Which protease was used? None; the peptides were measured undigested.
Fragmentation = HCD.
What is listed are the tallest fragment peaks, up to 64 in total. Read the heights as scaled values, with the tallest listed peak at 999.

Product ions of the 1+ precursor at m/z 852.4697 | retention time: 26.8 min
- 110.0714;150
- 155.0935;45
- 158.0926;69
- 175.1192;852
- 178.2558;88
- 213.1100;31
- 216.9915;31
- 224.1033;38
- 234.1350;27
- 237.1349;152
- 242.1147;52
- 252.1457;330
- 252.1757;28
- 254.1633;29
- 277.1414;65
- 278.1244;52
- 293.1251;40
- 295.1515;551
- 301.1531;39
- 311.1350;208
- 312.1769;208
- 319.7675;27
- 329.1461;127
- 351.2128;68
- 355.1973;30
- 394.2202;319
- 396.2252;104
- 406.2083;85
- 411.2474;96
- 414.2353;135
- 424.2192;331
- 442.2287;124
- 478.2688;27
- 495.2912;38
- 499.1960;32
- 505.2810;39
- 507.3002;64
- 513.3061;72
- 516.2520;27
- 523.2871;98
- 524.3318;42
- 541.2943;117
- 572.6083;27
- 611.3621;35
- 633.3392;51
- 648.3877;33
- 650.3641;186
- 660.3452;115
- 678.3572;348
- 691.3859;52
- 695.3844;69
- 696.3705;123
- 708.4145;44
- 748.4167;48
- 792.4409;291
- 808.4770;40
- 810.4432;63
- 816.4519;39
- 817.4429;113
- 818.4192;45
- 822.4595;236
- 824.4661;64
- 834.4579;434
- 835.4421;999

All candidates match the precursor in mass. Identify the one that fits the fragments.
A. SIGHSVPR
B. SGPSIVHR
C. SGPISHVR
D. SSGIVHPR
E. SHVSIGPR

Choice B, SGPSIVHR. Tally of matched b and y ions: 2 for A, 11 for B, 8 for C, 2 for D and 2 for E.

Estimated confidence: confident, 99%
Peak annotations:
y1	175.1192
y2	312.1769
y3	411.2474
y4	524.3318
y5	611.3621
y6	708.4145
b3	242.1147
b4	329.1461
b5	442.2287
b6	541.2943
b7	678.3572
y4-NH3	507.3002
y6-NH3	691.3859
y7-NH3	748.4167
b4-H2O	311.1350
b5-H2O	424.2192
b6-H2O	523.2871
b7-H2O	660.3452
a4	301.1531
a5	414.2353
a6	513.3061
a7	650.3641
p-H2O	834.4579
p-NH3	835.4421
internal VH	237.1349
internal GPSI	355.1973
imm. H	110.0714